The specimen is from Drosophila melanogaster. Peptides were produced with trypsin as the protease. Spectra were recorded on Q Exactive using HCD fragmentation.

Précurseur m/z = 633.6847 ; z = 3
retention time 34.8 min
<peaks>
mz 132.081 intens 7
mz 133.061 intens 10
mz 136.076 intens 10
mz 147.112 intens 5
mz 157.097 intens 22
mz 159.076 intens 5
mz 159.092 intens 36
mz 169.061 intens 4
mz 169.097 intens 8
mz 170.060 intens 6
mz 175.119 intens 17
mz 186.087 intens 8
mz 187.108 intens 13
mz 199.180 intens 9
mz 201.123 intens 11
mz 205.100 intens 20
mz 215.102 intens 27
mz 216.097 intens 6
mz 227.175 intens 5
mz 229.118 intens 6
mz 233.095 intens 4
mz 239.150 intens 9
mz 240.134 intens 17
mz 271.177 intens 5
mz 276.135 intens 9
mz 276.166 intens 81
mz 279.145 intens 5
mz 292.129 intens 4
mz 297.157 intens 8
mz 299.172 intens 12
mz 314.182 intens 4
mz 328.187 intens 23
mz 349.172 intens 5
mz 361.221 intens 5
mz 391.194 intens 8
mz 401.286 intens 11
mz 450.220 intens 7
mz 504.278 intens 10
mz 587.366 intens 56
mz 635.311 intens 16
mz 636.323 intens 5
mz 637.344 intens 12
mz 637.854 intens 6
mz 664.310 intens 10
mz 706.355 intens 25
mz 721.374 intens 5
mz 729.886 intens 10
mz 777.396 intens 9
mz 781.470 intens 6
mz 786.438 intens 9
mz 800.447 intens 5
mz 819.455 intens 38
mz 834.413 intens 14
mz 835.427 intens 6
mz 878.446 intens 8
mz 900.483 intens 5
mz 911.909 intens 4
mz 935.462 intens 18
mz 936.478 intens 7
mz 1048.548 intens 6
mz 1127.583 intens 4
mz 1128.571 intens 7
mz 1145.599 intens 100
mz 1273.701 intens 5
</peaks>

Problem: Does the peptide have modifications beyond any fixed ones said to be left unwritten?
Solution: No, none to report.

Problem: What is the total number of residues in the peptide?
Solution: Number of residues: 17.

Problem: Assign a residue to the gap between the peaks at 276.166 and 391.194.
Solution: Measured gap 115.028 versus residue mass 115.027: a match to aspartate (D).

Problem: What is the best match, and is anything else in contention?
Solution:
- VDIIGQKPLTQAMLDTR | secure

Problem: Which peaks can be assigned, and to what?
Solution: y1+ 175.119; int(GQ) 186.087; a2+ 187.108; int(II-CO) 199.180; int(DI-CO) 201.123; b2+ 215.102; int(II) 227.175; int(DI) 229.118; y2+ 276.166; int(IGQ) 299.172; int(GQK) 314.182; b3+ 328.187; y3+ 391.194; y4+ 504.278; y5+ 635.311; y11++ 637.344; y6+ 706.355; y13-NH3++ 721.374; y13++ 729.886; y14++ 786.438; y7+ 834.413; y16++ 900.483; y8+ 935.462; y9+ 1048.548; y10-H2O+ 1127.583; y10-NH3+ 1128.571; y10+ 1145.599; y11+ 1273.701